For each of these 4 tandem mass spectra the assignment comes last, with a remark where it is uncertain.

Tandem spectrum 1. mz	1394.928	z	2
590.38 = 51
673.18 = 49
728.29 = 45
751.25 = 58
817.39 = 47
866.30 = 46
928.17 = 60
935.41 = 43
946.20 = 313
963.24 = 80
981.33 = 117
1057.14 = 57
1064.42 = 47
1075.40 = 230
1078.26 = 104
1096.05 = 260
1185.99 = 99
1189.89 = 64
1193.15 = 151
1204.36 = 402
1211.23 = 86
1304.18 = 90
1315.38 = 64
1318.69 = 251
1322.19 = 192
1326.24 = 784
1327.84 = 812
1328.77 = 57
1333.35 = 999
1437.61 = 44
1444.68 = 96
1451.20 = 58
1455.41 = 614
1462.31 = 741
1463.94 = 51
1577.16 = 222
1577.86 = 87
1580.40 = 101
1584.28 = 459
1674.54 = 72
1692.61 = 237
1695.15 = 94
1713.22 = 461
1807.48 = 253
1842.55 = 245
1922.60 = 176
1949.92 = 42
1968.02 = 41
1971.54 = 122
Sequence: EAAGDDEEEEEEEDDDDDDDEEED picked at isotope +1 (0.90)
Calculated monoisotopic mass: 2786.8442 Da | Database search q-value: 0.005
Peak identities:
751.25,y(6)
817.39,b(8)
866.30,y(7)
928.17,b(9)-H2O
946.20,b(9)
963.24,y(8)-H2O
981.33,y(8)
1057.14,b(10)-H2O
1075.40,b(10)
1078.26,y(9)-H2O
1096.05,y(9)
1193.15,y(10)-H2O
1204.36,b(11)
1211.23,y(10)
1315.38,b(12)-H2O
1326.24,y(11)
1333.35,b(12)
1455.41,y(12)
1462.31,b(13)
1577.16,b(14)
1584.28,y(13)
1674.54,b(15)-H2O
1692.61,b(15)
1713.22,y(14)
1807.48,b(16)
1842.55,y(15)
1922.60,b(17)
1971.54,y(16)

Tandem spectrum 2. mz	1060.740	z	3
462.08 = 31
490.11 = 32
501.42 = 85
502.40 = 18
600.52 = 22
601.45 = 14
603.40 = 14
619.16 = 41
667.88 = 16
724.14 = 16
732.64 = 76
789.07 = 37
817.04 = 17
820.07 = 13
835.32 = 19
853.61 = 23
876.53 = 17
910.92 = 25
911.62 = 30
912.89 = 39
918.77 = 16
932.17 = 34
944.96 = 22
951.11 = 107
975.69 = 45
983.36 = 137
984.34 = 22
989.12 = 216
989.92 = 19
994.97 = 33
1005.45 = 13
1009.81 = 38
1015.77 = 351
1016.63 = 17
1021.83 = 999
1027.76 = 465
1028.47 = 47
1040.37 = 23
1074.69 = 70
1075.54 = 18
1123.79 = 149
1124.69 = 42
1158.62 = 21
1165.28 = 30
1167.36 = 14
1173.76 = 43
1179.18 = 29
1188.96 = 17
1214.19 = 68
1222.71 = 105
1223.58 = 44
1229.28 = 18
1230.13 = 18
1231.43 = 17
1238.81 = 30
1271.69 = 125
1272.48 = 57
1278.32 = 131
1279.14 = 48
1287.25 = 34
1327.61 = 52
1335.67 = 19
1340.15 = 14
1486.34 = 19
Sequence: ETGGYES[+79.9663]ES[+79.9663]EEDELEEEAEEFVPEKK picked at isotope +2 (0.90) or ET[+79.9663]GGYESES[+79.9663]EEDELEEEAEEFVPEKK picked at isotope +2 (0.10)
Positional isomers that this scan does not fully resolve.
Calculated monoisotopic mass: 3177.2000 Da | Protein's organism: Arabidopsis thaliana
Peak identities (best match):
490.11,b(5)-H2O
501.42,y(4)
502.40,y(4) M+1
600.52,y(5)
619.16,b(6)-H2O
789.07,y(13)²⁺
835.32,b(8)-H3PO4
853.61,y(14)²⁺
910.92,y(15)²⁺
951.11,y(24)-H3PO4³⁺
975.69,y(16)²⁺
983.36,y(24)³⁺
1027.76,parent-H3PO4³⁺
1074.69,y(18)-H3PO4²⁺
1123.79,y(18)²⁺
1222.71,y(20)-H3PO4²⁺
1271.69,y(20)²⁺
1287.25,y(21)-H3PO4²⁺

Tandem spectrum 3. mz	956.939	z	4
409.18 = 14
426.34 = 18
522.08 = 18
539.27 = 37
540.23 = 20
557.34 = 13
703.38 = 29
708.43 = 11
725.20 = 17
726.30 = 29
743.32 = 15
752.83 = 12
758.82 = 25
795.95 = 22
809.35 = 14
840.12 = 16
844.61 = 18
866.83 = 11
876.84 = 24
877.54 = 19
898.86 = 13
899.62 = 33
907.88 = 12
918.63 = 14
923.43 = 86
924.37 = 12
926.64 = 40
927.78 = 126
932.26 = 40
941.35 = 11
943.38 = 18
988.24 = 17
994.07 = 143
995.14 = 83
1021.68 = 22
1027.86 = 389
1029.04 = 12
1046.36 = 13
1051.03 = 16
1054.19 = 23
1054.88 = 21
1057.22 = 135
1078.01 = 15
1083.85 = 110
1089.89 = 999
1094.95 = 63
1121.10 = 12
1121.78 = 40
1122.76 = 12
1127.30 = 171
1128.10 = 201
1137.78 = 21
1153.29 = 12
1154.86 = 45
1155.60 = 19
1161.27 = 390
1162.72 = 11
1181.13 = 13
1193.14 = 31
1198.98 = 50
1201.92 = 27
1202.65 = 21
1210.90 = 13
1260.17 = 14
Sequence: DNLTLWTSDMQDES[+79.9663]PEEIKEAAAPKPAEEQKEI picked at isotope +2 (0.85)
Calculated monoisotopic mass: 3821.7231 Da | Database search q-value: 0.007
Peak identities:
539.27,b(5)-H2O
703.38,y(19)³⁺
758.82,y(20)³⁺
994.07,y(26)³⁺
1027.86,y(27)³⁺ or b(17)-H2O²⁺
1054.19,y(19)²⁺
1057.22,y(28)-H3PO4³⁺
1083.85,b(18)-H2O²⁺ or y(28)-H2O³⁺
1089.89,y(28)³⁺
1127.30,y(29)³⁺
1137.78,y(20)²⁺
1161.27,y(30)³⁺
1201.92,y(21)²⁺

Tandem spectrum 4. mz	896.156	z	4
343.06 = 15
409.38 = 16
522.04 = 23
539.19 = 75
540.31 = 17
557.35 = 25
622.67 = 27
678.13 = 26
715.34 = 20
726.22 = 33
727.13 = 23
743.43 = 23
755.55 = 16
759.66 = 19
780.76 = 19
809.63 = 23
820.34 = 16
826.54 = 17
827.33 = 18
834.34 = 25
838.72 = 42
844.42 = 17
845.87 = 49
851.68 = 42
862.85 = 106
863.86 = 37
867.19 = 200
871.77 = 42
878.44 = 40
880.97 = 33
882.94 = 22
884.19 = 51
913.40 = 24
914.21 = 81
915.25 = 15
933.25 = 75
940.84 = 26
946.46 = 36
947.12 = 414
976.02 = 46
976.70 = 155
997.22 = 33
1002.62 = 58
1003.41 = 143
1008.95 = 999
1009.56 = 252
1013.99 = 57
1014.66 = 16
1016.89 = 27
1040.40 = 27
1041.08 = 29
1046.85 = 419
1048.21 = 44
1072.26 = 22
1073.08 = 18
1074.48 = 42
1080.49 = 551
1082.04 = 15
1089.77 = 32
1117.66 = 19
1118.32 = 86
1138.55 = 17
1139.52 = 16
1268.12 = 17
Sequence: DNLTLWTSDMQDES[+79.9663]PEEIKEAAAPKPAEEQK picked at isotope +1 (0.65) or DNLTLWTS[+79.9663]DMQDESPEEIKEAAAPKPAEEQK picked at isotope +1 (0.25)
Positional isomers that this scan does not fully resolve.
Peak identities (best match):
539.19,b(5)-H2O
540.31,b(5)-H2O M+1
557.35,b(5)
743.43,b(6)
914.21,y(25)-H3PO4³⁺ or b(8)-NH3
933.25,y(17)²⁺
947.12,y(25)³⁺
1008.95,y(26)³⁺
1046.85,y(27)³⁺
1080.49,y(28)³⁺
1089.77,y(20)-H3PO4²⁺
1118.32,y(29)³⁺

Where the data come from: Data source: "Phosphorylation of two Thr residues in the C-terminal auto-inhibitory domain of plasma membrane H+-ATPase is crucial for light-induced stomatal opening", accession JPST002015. The sample was taken from Arabidopsis thaliana. For digestion, trypsin was used. Mass spectrometer: LTQ Orbitrap. Fragment masses are of low resolution, good to about 0.5 m/z.